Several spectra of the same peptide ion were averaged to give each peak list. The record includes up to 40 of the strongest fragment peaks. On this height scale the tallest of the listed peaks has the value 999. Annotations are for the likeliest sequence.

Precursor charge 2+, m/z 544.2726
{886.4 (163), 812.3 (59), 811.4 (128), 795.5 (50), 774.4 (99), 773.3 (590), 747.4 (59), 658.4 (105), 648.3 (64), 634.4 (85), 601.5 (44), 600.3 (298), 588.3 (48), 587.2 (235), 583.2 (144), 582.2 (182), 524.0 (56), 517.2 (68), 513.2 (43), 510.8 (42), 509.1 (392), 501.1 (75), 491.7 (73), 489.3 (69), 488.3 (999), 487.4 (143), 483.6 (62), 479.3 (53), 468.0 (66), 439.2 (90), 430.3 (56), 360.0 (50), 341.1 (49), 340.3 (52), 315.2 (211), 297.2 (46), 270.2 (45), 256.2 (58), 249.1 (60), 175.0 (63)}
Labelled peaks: 175.0 [y1 +R], 488.3 [y4 +PTD], 587.2 [y5 +V], 658.4 [y6 +A], 773.3 [y7 +D], 886.4 [y8 +I], 487.4 [y9^2 +S], 315.2 [b3 +NSI], 430.3 [b4 +D], 501.1 [b5 +A], 600.3 [b6 +V], 297.2 [b3-18], 582.2 [b6-18], 489.3 [y4 13C], 588.3 [y5 13C], 774.4 [y7 13C]
Matches: {"NSIDAVPTDR": 0.99}
Calculated monoisotopic mass: 1086.5306 Da; Share of listed intensity explained: 64%; Source protein: Trehalose-phosphatase (tps2, O14145); Protein positions: 592-601; Order taken from the database: P7-D9

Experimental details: This one is from Schizosaccharomyces pombe. The method of fragmentation was CID. Fragment masses are of low resolution, good to about 0.5 m/z.